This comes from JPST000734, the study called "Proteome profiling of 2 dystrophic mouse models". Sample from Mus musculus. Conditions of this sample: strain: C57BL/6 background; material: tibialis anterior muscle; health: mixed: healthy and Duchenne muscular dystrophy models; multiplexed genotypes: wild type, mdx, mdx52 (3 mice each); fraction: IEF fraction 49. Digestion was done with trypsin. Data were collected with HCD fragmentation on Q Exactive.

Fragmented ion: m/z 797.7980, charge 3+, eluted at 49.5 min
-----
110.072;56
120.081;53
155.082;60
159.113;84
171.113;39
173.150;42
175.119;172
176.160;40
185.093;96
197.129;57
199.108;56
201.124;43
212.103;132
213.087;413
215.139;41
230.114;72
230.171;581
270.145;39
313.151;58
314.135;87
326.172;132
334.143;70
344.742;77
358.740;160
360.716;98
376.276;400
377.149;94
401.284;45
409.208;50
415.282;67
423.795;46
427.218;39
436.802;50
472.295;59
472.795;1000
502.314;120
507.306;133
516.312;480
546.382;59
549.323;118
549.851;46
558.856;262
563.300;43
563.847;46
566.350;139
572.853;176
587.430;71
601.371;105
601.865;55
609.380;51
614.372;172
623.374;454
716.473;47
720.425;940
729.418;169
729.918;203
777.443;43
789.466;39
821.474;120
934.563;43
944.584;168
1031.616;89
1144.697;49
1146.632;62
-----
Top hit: [+229.1629]-K[+229.1629]ELDSITPDITPGW[+3.9949]K[+229.1629]
Est. probability: 0.90
Modified residues: a TMT 6/10/11-plex tag on the N-terminus, a TMT 6/10/11-plex tag on K1, oxidation to kynurenine on W14 and a TMT 6/10/11-plex tag on K15
Elemental formula: C100[13C]12H182N21[15N]3O32
Calculated mass: 2390.3666 Da
Intensity explained: 78%
Bonds covered: 13 of 14
Source protein: MICOS complex subunit Mic60 (Immt, Q8CAQ8)
Location: 370-384
Residues whose order the peaks leave open: P8-D9
Fragment ions:
y1 376.276
y2 566.350
y3 623.374
y4 720.425
y4++ 360.716
y5 821.474
y6 934.563
y8 1146.632
b1 587.430
b2 716.473
b2++ 358.740
b3++ 415.282
b4 944.584
b4++ 472.795
b5 1031.616
b5++ 516.312
b6 1144.697
b6++ 572.853
b9++ 729.418
y2-NH3 549.323
b5-H2O++ 507.306
b6-H2O++ 563.847
b7-H2O++ 614.372
b10-NH3++ 777.443
internal PG 155.082
internal TP-CO 171.113
internal PD-CO 185.093
internal IT-H2O 197.129
internal TP 199.108
internal SI 201.124
internal PD 213.087
internal IT 215.139
internal TPD 314.135
internal PDI 326.172
internal ITPD 427.218
intact tag 230.171
b9++ 13C 729.918